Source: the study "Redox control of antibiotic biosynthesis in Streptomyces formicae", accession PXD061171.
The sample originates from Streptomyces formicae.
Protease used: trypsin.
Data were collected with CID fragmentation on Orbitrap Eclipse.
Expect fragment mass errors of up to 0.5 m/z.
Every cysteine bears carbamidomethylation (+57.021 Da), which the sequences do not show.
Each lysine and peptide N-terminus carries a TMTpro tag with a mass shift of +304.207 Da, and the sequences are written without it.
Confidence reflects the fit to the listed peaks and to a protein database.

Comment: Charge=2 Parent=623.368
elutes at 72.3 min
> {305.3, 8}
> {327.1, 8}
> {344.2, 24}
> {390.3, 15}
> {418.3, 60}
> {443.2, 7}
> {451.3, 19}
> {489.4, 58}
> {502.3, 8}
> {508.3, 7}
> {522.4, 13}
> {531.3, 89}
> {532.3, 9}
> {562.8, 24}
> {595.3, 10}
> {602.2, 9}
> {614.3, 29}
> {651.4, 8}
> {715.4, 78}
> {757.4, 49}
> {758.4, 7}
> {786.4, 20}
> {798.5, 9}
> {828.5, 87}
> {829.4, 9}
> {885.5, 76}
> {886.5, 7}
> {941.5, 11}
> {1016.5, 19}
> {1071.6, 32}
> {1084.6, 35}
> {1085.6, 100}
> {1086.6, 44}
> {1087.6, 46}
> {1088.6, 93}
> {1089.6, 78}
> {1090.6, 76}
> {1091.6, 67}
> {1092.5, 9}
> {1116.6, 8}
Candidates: {"LAPEAVWR": "very high"}
Modified residues: only the fixed ones
Molecular formula: C52[13C]7H93N13[15N]2O14
Calculated monoisotopic mass: 1244.7202 Da
Cleavages seen: 6 of 7
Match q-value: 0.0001
Precursor neutral mass: 1244.721 Da
Stretches of unproven order: P3-E4
Peak annotations: 344.2 y2-NH3, 390.3 a1, 418.3 b1, 443.2 y3-NH3, 489.4 b2, 531.3 y4, 532.3 y4 M+1, 614.3 precursor-H2O(2+), 715.4 b4, 757.4 y6, 758.4 y6 M+1, 786.4 b5, 828.5 y7, 829.4 y7 M+1, 885.5 b6, 886.5 b6 M+1, 1071.6 b7